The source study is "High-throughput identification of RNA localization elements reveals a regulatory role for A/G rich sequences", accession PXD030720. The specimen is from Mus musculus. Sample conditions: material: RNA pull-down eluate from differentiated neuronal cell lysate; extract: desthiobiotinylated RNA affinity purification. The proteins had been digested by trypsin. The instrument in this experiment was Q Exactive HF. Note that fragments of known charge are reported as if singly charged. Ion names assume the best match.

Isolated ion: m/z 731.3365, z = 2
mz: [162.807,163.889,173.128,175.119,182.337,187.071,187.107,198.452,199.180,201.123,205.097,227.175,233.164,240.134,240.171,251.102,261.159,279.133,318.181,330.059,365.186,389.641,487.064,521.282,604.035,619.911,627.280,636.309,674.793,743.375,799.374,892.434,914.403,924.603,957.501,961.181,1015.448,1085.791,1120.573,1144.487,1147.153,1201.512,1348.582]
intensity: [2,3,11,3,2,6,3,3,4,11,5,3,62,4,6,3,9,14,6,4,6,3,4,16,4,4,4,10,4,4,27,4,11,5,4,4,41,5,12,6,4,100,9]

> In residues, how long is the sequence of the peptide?
Its length is 12 residues.

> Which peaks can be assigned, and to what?
ion	m/z
y1+	175.119
y4+	521.282
y5+	636.309
y6+	799.374
y7+	914.403
y8+	1015.448
y9+	1144.487
y10+	1201.512
y11+	1348.582
y11++	674.793
b2+	261.159
b3+	318.181
a2+	233.164
int. GE	187.071
int. FG	205.097

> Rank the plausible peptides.
LFGETDYDAFQR
How sure: 0.99
Lower-ranked matches: none

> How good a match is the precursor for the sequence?
Taking 731.3359 as the calculated m/z, the error equals +0.8 ppm.

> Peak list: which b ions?
b2 and b3.

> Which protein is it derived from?
Pre-mRNA-splicing factor 18 (Prpf18, Q8BM39), residues 97 to 108.